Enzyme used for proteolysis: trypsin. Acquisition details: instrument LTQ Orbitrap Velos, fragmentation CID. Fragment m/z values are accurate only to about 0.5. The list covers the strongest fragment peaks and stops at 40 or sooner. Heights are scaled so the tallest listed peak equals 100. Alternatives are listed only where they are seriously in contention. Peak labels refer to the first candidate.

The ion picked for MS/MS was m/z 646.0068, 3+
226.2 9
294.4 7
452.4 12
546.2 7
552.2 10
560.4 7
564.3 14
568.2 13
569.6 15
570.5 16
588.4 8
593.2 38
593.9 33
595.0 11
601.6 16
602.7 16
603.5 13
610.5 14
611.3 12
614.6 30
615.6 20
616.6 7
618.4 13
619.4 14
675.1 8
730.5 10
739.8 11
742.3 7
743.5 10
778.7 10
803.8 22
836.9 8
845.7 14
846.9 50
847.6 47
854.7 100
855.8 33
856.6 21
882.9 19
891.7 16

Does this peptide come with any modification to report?
Yes. To be listed: a heavy SILAC label on K7, a heavy SILAC label on K9, a heavy SILAC label on K12 and a heavy SILAC label on K16.

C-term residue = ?
Lysine [K].

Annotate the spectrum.
- y2 +AK[Label:13C(6)15N(2)], 226.2
- y4 +PE, 452.4
- y5 +K[Label:13C(6)15N(2)], 588.4
- y12^2, 739.8
- y14^2 +TE, 854.7
- b9^2, 546.2
- b15^2, 891.7
- a5, 560.4
- y10^2 or b10^2, 610.5
- b14-H2O^2 or y7, 846.9

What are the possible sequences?
EVTEEEK[Label:13C(6)15N(2)]TK[Label:13C(6)15N(2)]EEK[Label:13C(6)15N(2)]PEAK[Label:13C(6)15N(2)]
Confidence in the match: confident